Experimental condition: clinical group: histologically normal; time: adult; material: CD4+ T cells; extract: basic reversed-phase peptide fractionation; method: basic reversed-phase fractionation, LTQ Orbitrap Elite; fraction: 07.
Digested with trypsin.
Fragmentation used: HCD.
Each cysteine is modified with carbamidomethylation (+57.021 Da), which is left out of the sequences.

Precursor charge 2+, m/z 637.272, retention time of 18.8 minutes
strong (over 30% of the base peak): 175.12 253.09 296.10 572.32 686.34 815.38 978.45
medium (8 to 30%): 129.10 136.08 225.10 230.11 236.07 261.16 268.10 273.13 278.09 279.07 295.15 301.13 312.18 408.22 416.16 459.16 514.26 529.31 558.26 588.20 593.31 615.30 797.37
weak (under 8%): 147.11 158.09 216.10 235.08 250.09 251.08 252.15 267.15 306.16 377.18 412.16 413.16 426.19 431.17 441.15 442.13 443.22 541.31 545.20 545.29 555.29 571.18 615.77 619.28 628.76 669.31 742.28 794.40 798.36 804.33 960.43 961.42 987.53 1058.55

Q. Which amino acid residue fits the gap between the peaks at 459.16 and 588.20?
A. Subtraction gives 129.04, which matches the residue mass of glutamate (E) (129.04).

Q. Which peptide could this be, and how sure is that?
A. {"[Carbamyl]-DHYEATAMHR": 0.99}

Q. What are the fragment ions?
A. y1 175.12, y2 312.18, y3 443.22, y4 514.26, y5 615.30, y6 686.34, y7 815.38, y8 978.45, y9^2 558.26, b2 296.10, b3 459.16, b4 588.20, y1-NH3 158.09, y2-NH3 295.15, y3-NH3 426.19, y6-NH3 669.31, y7-H2O 797.37, y7-NH3 798.36, y8-H2O 960.43, y8-NH3 961.42, b2-H2O 278.09, b3-H2O 441.15, b6-H2O 742.28, a2 268.10, a3 431.17, prec-NH3^2 628.76, int. HY-CO 273.13, int. HY 301.13, immonium Y 136.08

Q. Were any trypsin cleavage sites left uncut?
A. Zero.

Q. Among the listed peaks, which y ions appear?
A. y1, y2, y3, y4, y5, y6, y7, y8 and y9.

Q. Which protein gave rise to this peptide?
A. 26S proteasome non-ATPase regulatory subunit 10 (PSMD10, O75832), residues 136 to 145.